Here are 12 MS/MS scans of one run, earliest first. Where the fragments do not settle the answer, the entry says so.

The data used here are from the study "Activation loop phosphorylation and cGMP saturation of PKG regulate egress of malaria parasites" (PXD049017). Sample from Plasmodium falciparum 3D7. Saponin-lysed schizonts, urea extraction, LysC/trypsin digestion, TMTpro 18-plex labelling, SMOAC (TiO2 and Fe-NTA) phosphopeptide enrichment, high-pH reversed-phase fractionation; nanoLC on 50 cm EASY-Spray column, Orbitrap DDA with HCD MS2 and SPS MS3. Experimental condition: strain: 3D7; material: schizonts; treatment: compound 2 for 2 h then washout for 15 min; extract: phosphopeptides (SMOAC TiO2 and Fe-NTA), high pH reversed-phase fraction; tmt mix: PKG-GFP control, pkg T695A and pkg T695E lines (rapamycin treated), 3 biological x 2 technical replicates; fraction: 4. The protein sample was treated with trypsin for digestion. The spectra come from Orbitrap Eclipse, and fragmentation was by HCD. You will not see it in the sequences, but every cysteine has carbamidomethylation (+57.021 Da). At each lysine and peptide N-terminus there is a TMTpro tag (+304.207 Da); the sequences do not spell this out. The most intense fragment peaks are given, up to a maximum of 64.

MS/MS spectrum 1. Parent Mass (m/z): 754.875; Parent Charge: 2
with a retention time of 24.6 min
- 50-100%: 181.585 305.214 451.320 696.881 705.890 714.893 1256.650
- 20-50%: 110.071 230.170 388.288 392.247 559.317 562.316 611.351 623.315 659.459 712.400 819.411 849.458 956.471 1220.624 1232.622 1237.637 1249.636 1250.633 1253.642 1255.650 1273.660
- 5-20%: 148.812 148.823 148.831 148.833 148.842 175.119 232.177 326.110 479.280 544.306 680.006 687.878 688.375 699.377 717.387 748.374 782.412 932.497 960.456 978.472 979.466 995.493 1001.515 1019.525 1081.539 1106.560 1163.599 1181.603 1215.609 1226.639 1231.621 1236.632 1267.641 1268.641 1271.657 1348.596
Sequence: SST[Phospho]HTCK
P(correct): 95%
Calculated mass: 1507.7351 Da
Protein match: Uncharacterized protein (PF3D7_1464500, Q8IKJ2)
Labelled peaks: 451.320 y1, 611.351 y2, 712.400 y3, 849.458 y4, 392.247 b1, 479.280 b2, 932.497 y5-H3PO4, 1019.525 y6-H3PO4, 562.316 b3-H3PO4, 699.377 b4-H3PO4, 960.456 b6-H3PO4, 705.890 precursor-H3PO4 2+, 110.071 H immonium, 305.214 intact tag

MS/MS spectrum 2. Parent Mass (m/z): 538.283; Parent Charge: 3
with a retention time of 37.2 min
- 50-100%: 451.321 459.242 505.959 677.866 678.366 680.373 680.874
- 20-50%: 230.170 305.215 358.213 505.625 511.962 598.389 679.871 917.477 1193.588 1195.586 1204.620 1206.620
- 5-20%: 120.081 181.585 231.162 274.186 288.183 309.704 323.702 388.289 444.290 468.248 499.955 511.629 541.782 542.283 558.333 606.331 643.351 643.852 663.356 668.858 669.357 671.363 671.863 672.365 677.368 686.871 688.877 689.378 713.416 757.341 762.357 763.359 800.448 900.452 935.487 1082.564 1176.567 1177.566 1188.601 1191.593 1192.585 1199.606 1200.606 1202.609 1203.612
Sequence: RNAS[Phospho]SDFK
P(correct): 99%
Calculated mass: 1611.8267 Da
Protein match: Serine/arginine-rich splicing factor 4 (PF3D7_1022400, Q8IJI0)
Labelled peaks: 451.321 y1, 598.389 y2, 713.416 y3, 800.448 y4, 231.162 b1 2+, 288.183 b2 2+, 323.702 b3 2+, 558.333 b2-NH3, 358.213 b4-H3PO4 2+, 917.477 b6-H3PO4, 459.242 b6-H3PO4 2+, 505.625 precursor-H3PO4 3+, 120.081 F immonium, 305.215 intact tag

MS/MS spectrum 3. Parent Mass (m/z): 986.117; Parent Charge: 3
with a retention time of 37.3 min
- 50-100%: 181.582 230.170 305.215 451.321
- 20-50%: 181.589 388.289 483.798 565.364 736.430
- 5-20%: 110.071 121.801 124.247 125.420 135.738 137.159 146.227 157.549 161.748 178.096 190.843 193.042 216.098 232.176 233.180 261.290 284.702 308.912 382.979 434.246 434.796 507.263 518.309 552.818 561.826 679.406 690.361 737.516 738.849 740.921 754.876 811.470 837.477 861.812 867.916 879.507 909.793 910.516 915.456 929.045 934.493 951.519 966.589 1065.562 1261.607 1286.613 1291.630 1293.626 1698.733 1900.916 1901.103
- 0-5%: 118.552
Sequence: KNDS[Phospho]SCNES[Phospho]TNNTGNNK
P(correct): 40%
Could also be: KNDS[Phospho]S[Phospho]CNESTNNTGNNK (40%); KNDS[Phospho]SCNEST[Phospho]NNTGNNK (15%)
Protein match: ethanolamine-phosphate cytidylyltransferase (PF3D7_1347700, Q8IDM2)
Labelled peaks for the leading candidate: 451.321 y1, 565.364 y2, 679.406 y3, 736.430 y4, 837.477 y5, 951.519 y6, 1065.562 y7, 737.516 b1, 966.589 b3, 483.798 b3 2+, 934.493 y6-NH3, 518.309 b4-H3PO4 2+, 561.826 b5-H3PO4 2+, 738.849 b7-H2O 2+, 305.215 intact tag

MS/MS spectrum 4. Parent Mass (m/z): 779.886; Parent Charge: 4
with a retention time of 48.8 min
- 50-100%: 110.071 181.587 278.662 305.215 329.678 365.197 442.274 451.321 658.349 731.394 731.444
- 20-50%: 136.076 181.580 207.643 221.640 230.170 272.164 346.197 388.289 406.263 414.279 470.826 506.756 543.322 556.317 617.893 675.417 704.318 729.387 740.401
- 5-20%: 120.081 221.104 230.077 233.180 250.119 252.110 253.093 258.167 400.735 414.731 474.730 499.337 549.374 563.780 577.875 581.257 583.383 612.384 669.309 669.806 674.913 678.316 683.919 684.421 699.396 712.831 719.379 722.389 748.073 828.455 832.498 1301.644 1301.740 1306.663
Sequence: THDAVS[Phospho]DNNNSINSS[Phospho]VNKK
P(correct): 80%
Could also be: THDAVS[Phospho]DNNNSINS[Phospho]SVNKK (15%)
Protein match: phosphatidate phosphatase (PF3D7_0303200, O77317)
Labelled peaks for the leading candidate: 451.321 y1, 499.337 y3 2+, 406.263 b1, 543.322 b2, 272.164 b2 2+, 658.349 b3, 329.678 b3 2+, 729.387 b4, 365.197 b4 2+, 828.455 b5, 414.731 b5 2+, 583.383 y5-H3PO4 2+, 683.919 y7-H3PO4 2+, 506.756 b7-H3PO4 2+, 563.780 b8-H3PO4 2+, 110.071 H immonium, 305.215 intact tag, 684.421 y7-H3PO4 2+ 13C

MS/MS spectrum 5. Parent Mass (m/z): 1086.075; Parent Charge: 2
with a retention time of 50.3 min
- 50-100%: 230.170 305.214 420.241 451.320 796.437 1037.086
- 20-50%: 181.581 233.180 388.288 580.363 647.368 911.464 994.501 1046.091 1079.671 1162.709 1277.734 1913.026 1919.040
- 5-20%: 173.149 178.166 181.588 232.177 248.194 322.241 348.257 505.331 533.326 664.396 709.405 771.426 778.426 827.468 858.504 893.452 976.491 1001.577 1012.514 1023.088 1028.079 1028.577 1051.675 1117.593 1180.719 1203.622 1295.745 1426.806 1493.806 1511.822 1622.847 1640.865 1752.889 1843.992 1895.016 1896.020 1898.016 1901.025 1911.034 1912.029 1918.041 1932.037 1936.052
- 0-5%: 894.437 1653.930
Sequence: DINKTDS[Phospho]EEK
P(correct): 55%
Could also be: DINKT[Phospho]DSEEK (40%)
Labelled peaks for the leading candidate: 451.320 y1, 580.363 y2, 709.405 y3, 420.241 b1, 533.326 b2, 647.368 b3, 1079.671 b4, 1180.719 b5, 1295.745 b6, 778.426 y4-H3PO4, 893.452 y5-H3PO4, 994.501 y6-H3PO4, 1426.806 y7-H3PO4, 1653.930 y9-H3PO4, 827.468 y9-H3PO4 2+, 1162.709 b5-H2O, 1277.734 b6-H2O, 1493.806 b8-H3PO4, 1622.847 b9-H3PO4, 505.331 a2, 1051.675 a4, 1037.086 precursor-H3PO4 2+, 305.214 intact tag

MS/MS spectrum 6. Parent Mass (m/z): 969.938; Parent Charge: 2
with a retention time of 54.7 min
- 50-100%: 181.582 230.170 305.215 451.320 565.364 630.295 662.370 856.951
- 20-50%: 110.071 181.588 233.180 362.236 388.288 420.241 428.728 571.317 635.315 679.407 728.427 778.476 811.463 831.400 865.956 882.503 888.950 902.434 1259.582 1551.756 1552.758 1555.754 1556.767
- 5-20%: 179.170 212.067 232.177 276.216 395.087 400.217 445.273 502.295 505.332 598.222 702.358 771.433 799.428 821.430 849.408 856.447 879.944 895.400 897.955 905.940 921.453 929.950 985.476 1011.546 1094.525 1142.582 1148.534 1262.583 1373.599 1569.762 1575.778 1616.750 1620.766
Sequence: GM[Oxidation]GS[Phospho]MEAM[Oxidation]YNK
P(correct): 95%
Calculated mass: 1937.8584 Da
Protein match: Inosine-5'-monophosphate dehydrogenase (PF3D7_0920800, Q8I2U5)
Labelled peaks: 451.320 y1, 565.364 y2, 728.427 y3, 362.236 b1, 811.463 y4-CH4SO, 882.503 y5-CH4SO, 1011.546 y6-CH4SO, 1142.582 y7-CH4SO, 445.273 b2-CH4SO, 502.295 b3-CH4SO, 635.315 b4-H3PO4, 895.400 b6-H3PO4, 305.215 intact tag

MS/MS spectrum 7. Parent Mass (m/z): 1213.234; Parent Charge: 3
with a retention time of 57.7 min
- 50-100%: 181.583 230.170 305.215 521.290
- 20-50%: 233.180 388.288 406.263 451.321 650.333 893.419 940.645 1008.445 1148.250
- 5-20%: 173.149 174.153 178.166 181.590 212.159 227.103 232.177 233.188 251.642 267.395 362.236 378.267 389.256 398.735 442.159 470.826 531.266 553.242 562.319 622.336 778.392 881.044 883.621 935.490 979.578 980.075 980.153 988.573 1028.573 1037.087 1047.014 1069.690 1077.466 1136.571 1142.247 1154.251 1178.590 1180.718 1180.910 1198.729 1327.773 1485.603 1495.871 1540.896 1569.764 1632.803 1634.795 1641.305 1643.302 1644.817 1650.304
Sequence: TDEQDDS[Phospho]YEDS[Phospho]EKEEEGKK
P(correct): 90%
Could also be: TDEQDDSY[Phospho]EDS[Phospho]EKEEEGKK (5%)
Calculated mass: 3636.6751 Da
Protein match: Rho GTPase-activating protein, putative (PF3D7_1007200, Q8IJX0)
Labelled peaks for the leading candidate: 451.321 y1, 883.621 y2, 940.645 y3, 470.826 y3 2+, 1069.690 y4, 1198.729 y5, 1327.773 y6, 406.263 b1, 521.290 b2, 650.333 b3, 778.392 b4, 893.419 b5, 1008.445 b6, 1180.718 y5-H2O, 979.578 y9-H3PO4 2+, 1037.087 y10-H3PO4 2+, 1077.466 b7-H3PO4, 378.267 a1, 622.336 a3, 305.215 intact tag, 980.075 y9-H3PO4 2+ 13C

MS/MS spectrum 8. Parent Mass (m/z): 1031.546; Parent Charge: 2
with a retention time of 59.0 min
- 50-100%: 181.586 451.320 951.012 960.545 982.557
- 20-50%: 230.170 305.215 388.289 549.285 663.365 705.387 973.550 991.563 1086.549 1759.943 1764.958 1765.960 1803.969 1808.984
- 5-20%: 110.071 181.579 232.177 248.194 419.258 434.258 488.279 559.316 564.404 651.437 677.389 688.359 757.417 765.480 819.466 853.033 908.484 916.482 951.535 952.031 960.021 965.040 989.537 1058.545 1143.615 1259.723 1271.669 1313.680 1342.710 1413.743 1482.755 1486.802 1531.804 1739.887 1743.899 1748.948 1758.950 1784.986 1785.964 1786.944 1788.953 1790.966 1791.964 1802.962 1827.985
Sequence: EDRPNTS[Phospho]LNSLK
P(correct): 75%
Could also be: EDRPNT[Phospho]SLNSLK (25%)
Protein match: Protein YOP1, putative (PF3D7_0316700, O77388)
Labelled peaks for the leading candidate: 451.320 y1, 564.404 y2, 651.437 y3, 765.480 y4, 434.258 b1, 549.285 b2, 705.387 b3, 916.482 b5, 1259.723 y9-H3PO4, 688.359 b3-NH3, 1086.549 b7-H3PO4, 1313.680 b9-H3PO4, 677.389 a3, 982.557 precursor-H3PO4 2+, 305.215 intact tag

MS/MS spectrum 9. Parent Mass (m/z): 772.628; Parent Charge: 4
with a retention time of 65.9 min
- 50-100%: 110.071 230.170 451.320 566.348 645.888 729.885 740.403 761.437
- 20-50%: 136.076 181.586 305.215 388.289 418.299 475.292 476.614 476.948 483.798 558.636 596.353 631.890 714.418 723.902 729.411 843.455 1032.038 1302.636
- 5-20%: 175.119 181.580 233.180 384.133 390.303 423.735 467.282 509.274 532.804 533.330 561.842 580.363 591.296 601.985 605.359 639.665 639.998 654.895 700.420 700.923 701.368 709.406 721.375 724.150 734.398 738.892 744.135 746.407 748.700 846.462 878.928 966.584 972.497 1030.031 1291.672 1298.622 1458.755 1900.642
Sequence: KNDVGS[Phospho]VHMDENTENYDK
P(correct): 95%
Calculated mass: 3086.4838 Da
Protein match: Chromatin remodeling protein (PF3D7_1104200, Q8IIW0)
Labelled peaks: 451.320 y1, 566.348 y2, 729.411 y3, 843.455 y4, 972.497 y5, 966.584 b3, 483.798 b3 2+, 533.330 b4 2+, 561.842 b5 2+, 509.274 b8 3+, 591.296 b10 3+, 1298.622 y8-H2O, 596.353 b6-H3PO4 2+, 645.888 b7-H3PO4 2+, 714.418 b8-H3PO4 2+, 384.133 internal HMD, 110.071 H immonium, 136.076 Y immonium, 305.215 intact tag

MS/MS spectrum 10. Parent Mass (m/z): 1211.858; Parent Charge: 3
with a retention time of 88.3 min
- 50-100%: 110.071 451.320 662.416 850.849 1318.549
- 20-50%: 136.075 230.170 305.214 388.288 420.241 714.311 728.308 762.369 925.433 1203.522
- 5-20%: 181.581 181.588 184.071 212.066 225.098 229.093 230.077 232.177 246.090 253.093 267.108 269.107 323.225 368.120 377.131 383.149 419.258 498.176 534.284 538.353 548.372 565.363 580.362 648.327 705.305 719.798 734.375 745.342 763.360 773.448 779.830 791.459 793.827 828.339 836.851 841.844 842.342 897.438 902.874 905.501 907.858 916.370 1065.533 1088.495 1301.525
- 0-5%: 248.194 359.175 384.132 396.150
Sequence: DNNNYYDDHMNMILTS[Phospho]NECNEPNK
P(correct): 60%
Could also be: DNNNYYDDHMNMILT[Phospho]SNECNEPNK (40%)
Protein match: Uncharacterized protein (PF3D7_0507800, Q8I425)
Labelled peaks for the leading candidate: 451.320 y1, 565.363 y2, 662.416 y3, 791.459 y4, 905.501 y5, 1065.533 y6, 420.241 b1, 534.284 b2, 648.327 b3, 762.369 b4, 925.433 b5, 1088.495 b6, 1203.522 b7, 1318.549 b8, 728.308 b9 2+, 793.827 b10 2+, 850.849 b11 2+, 916.370 b12 2+, 773.448 y4-H2O, 779.830 y10-H2O 2+, 745.342 b4-NH3, 1301.525 b8-NH3, 719.798 b9-NH3 2+, 841.844 b11-H2O 2+, 842.342 b11-NH3 2+, 907.858 b12-NH3 2+, 734.375 a4, 897.438 a5, 225.098 internal DH-CO, 229.093 internal NN, 246.090 internal MN, 253.093 internal DH, 269.107 internal HM, 359.175 internal NMI, 368.120 internal DDH, 377.131 internal MNM, 383.149 internal HMN, 384.132 internal DHM, 498.176 internal DHMN, 110.071 H immonium, 136.075 Y immonium, 305.214 intact tag

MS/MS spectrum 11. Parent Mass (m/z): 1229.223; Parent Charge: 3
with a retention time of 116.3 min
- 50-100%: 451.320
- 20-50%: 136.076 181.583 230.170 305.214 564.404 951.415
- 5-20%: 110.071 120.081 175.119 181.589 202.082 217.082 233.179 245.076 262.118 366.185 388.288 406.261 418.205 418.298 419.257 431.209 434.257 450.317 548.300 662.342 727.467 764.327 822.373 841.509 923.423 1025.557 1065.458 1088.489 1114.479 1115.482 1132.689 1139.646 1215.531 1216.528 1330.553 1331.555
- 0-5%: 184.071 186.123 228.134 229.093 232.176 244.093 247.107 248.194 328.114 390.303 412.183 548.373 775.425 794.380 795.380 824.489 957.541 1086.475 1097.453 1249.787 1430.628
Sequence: ENNCEYTDVDETSNVFNNLS[Phospho]DNYIK
P(correct): 85%
Could also be: ENNCEYTDVDETS[Phospho]NVFNNLSDNYIK (5%)
Calculated mass: 3684.6424 Da
Protein match: J domain-containing protein (PF3D7_1142100, Q8IHU4)
Labelled peaks for the leading candidate: 451.320 y1, 564.404 y2, 727.467 y3, 841.509 y4, 434.257 b1, 548.300 b2, 662.342 b3, 822.373 b4, 951.415 b5, 1114.479 b6, 1215.531 b7, 1330.553 b8, 824.489 y4-NH3, 1025.557 y6-H3PO4, 1097.453 b6-NH3, 406.261 a1, 794.380 a4, 923.423 a5, 184.071 internal SN-H2O, 202.082 internal SN, 217.082 internal TD, 228.134 internal NL, 229.093 internal NN, 245.076 internal DE, 262.118 internal FN, 120.081 F immonium, 136.076 Y immonium, 305.214 intact tag, 1115.482 b6 13C, 1216.528 b7 13C, 1331.555 b8 13C

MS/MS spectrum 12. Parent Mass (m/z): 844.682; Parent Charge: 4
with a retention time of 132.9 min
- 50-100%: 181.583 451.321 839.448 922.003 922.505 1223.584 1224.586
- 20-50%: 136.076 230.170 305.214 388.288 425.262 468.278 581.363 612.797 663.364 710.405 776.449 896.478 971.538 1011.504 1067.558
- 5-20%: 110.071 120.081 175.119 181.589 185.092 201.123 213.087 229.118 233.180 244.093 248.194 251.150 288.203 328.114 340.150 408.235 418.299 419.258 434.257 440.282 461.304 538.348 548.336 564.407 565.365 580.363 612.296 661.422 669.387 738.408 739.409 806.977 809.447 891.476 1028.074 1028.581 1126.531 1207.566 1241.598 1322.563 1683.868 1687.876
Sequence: YLEELDIKDDVLPDDSAS[Phospho]MIHIR
P(correct): 95%
Calculated mass: 3374.6966 Da
Protein match: Uncharacterized protein (PF3D7_1435600, Q8ILA8)
Labelled peaks: 175.119 y1, 288.203 y2, 425.262 y3, 538.348 y4, 669.387 y5, 468.278 b1, 581.363 b2, 710.405 b3, 839.448 b4, 1067.558 b6, 806.977 b8 2+, 922.003 b10 2+, 971.538 b11 2+, 1028.074 b12 2+, 408.235 y3-NH3, 738.408 y6-H3PO4, 809.447 y7-H3PO4, 896.478 y8-H3PO4, 1011.504 y9-H3PO4, 1126.531 y10-H3PO4, 1223.584 y11-H3PO4, 612.296 y11-H3PO4 2+, 440.282 a1, 185.092 internal PD-CO, 201.123 internal LD-CO, 213.087 internal PD, 229.118 internal LD, 251.150 internal IH, 328.114 internal PDD, 548.336 internal KD, 661.422 internal DIK, 663.364 internal KDD, 776.449 internal DIKD, 110.071 H immonium, 136.076 Y immonium, 305.214 intact tag, 922.505 b10 2+ 13C, 1028.581 b12 2+ 13C, 1224.586 y11-H3PO4 13C